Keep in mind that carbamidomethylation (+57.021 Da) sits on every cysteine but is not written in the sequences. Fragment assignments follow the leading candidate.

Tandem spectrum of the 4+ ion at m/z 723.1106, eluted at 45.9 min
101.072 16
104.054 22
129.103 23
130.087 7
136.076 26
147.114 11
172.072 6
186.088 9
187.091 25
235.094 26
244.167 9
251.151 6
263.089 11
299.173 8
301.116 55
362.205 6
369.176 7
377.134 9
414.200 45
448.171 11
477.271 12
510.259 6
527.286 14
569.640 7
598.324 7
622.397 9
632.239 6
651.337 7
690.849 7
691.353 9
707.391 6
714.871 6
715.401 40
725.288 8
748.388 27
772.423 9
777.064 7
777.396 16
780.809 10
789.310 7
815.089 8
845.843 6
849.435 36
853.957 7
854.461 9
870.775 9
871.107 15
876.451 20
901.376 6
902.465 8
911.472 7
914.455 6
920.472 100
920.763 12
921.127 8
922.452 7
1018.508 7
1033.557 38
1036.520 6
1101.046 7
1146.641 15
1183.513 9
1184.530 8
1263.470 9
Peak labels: immonium Q 101.072; immonium M 104.054; y1-H2O 129.103; y1-NH3 130.087; immonium Y 136.076; y1 147.114; a2 235.094; b2 263.089; internal NAI 299.173; y3 362.205; b3 377.134; b4 448.171; y12³⁺ 477.271; y14³⁺ 569.640; y17³⁺ 691.353; y12²⁺ 715.401; y13²⁺ 772.423; y19³⁺ 777.064; y19³⁺+i 777.396; y14²⁺ 853.957; y14²⁺+i 854.461; y22³⁺ 876.451; y15-H2O²⁺ 902.465; y15²⁺ 911.472; y17²⁺ 1036.520; y18²⁺ 1101.046; b10 1183.513
Ranking:
1. MMNAIKESYDYNPNKTNRPFISQK (prob. 0.99)
Modified residues: none | Monoisotopic mass: 2888.3949 Da | Mass error: +6.3 ppm | Explained intensity: 38% | Bonds covered: 12 of 23 | Taxon: Homo sapiens
Likely interfering peptide: DGQLIATGSADASIK (2+), giving b3 301.116; b4 414.200; b5 527.286; b6 598.324; y8 748.388; y9 849.435; y10 920.472; y11 1033.557; y12 1146.641

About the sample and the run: The sample was taken from Homo sapiens. Experimental condition: extract: whole proteome; method: triplex SILAC (light/medium/heavy), basic reversed-phase fractionation, Q Exactive; silac mix: light DMSO, medium lenalidomide 1 uM, heavy lenalidomide 10 uM; fraction: 15. Digestion was done with trypsin. Method used for fragmentation: HCD.